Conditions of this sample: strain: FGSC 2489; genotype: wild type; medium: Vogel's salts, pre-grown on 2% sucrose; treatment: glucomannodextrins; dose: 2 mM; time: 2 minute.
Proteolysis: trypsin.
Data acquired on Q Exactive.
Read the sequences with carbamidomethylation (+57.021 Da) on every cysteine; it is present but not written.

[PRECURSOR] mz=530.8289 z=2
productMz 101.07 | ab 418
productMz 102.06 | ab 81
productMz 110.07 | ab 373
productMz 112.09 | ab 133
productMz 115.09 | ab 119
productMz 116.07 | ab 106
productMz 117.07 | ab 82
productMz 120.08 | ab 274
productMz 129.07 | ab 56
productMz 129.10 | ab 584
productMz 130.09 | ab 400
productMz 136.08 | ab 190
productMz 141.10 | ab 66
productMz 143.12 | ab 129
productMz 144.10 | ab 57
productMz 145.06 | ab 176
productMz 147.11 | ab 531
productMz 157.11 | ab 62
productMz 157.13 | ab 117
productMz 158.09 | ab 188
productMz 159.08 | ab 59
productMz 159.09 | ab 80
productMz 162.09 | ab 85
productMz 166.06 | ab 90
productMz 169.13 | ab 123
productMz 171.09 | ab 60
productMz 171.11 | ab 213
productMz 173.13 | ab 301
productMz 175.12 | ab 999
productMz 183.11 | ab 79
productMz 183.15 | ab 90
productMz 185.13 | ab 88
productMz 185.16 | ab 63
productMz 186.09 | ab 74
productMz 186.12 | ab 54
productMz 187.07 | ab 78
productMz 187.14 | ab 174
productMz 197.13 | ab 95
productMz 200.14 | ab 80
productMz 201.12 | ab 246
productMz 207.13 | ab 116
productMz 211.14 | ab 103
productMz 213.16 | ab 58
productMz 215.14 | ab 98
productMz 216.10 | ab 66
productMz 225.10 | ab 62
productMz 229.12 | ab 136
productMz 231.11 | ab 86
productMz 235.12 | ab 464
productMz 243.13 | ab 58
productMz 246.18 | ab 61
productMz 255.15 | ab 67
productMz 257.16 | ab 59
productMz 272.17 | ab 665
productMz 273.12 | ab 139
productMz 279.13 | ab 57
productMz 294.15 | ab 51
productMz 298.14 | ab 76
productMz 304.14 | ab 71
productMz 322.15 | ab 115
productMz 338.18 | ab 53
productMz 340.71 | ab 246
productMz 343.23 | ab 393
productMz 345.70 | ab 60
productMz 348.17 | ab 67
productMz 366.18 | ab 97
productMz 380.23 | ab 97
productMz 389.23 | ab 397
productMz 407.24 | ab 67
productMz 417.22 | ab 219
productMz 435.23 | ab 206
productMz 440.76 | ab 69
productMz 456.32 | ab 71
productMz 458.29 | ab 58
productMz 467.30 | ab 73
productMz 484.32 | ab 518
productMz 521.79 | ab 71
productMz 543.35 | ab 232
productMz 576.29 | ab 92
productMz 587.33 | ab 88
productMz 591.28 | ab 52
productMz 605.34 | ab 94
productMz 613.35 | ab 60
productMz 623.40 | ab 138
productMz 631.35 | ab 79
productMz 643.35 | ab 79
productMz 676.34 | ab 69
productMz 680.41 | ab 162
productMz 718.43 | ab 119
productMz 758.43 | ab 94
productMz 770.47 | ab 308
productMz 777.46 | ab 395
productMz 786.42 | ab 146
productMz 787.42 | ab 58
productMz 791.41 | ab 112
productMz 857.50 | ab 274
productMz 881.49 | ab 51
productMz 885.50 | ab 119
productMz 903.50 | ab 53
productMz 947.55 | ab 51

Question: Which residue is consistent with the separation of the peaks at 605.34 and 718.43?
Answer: Observed difference: 113.09. Matching residue: leucine or isoleucine (L/I). Residue mass: 113.08.

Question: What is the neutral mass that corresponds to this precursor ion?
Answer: From (m/z − 1.00728) × 2 we get 1059.643 Da.

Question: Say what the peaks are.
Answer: 147.11: y1; 246.18: y2; 343.23: y3; 456.32: y4; 543.35: y5; 680.41: y6; 340.71: y6²⁺; 777.46: y7; 389.23: y7²⁺; 171.11: b2; 605.34: b6; 718.43: b7; 129.10: y1-H2O; 130.09: y1-NH3; 380.23: y7-H2O²⁺; 587.33: b6-H2O; 143.12: a2; 304.14: PHS-H2O internal; 322.15: PHS internal; 338.18: HSL internal; 435.23: LPHS internal; 631.35: PHSLPV internal; 110.07: immonium H

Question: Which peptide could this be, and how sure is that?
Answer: {"LGLPHSLPVK": 0.99}